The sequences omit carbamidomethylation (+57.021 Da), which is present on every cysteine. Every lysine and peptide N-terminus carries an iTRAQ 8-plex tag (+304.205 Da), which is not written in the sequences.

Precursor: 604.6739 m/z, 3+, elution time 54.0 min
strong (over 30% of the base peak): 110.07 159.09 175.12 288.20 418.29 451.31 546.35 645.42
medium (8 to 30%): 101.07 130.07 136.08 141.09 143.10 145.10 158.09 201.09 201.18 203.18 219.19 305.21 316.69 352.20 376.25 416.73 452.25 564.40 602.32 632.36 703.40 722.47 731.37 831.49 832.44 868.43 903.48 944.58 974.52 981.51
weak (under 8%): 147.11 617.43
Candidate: IQVWLHEQADLR, probability 0.99
Molecular formula: C75[13C]7H130N23[15N]O22
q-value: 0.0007
Annotation: 175.12 y(1)+, 288.20 y(2)+, 602.32 y(5)+, 731.37 y(6)+, 868.43 y(7)+, 981.51 y(8)+, 418.29 b(1)+, 546.35 b(2)+, 645.42 b(3)+, 831.49 b(4)+, 944.58 b(5)+, 158.09 y(1)-NH3+, 617.43 a(3)+, 101.07 imm. Q, 110.07 imm. H, 159.09 imm. W

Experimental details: Origin (species): Prorocentrum donghaiense. Sample conditions: material: cells; medium: K medium in filtered seawater (30 psu); itraq mix: 19, 22, 25 and 28 °C, two biological replicates each. Proteins were digested with trypsin. Instrument: Q Exactive, HCD.